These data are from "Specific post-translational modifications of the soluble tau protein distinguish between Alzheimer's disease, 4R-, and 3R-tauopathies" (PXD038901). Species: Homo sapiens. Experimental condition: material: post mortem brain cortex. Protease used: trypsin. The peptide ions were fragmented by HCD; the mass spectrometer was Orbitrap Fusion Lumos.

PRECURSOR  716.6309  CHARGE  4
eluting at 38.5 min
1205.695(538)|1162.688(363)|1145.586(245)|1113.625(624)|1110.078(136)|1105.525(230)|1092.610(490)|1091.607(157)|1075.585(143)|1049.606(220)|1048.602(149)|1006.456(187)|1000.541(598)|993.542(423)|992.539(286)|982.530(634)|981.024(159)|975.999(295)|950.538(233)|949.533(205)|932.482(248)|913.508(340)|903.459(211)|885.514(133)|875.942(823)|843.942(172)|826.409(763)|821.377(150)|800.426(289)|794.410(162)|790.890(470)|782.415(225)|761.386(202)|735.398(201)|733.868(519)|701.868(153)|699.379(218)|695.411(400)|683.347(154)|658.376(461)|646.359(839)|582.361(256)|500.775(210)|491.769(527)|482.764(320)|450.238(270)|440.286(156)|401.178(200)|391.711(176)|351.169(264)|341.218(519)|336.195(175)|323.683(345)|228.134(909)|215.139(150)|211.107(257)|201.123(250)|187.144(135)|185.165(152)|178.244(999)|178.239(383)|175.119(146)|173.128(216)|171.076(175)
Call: VTDRNITLSLVANPSHLEAADPVVM(ox)GK (99%)
Mods: oxidation on M25
Elemental formula: C123H207N35O41S
Theoretical neutral mass: 2862.4909 Da
Mass error: +1.2 ppm
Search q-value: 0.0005
Source protein: 2-oxoglutarate dehydrogenase complex component E1 (OGDH, Q02218)
Taxon: Homo sapiens
Observed mass: 2862.494 Da
Residues the ladder does not order: V1-T2, D3-I6, P14-H16, L17-E18, P22-V23, M25-K27
Ions assigned: 173.128 [a2]; 187.144 [IT-CO internal]; 201.123 [b2]; 215.139 [IT internal]; 228.134 [NI internal]; 323.683 [y6 2+]; 351.169 [y3]; 391.711 [b7-H2O 2+]; 450.238 [y4]; 491.769 [b9-H2O 2+]; 500.775 [b9 2+]; 582.361 [y6-CH4SO]; 646.359 [y6]; 699.379 [b6]; 701.868 [y14-CH4SO 2+]; 733.868 [y14 2+]; 761.386 [y7]; 782.415 [b7-H2O]; 790.890 [y15 2+]; 794.410 [y16-CH4SO 2+]; 800.426 [b7]; 826.409 [y16 2+]; 843.942 [y17-CH4SO 2+]; 875.942 [y17 2+]; 885.514 [a8]; 903.459 [y9]; 913.508 [b8]; 932.482 [y18 2+]; 975.999 [y19 2+]; 981.024 [b18 2+]; 982.530 [b9-H2O]; 1000.541 [b9]; 1113.625 [b10]; 1145.586 [y11]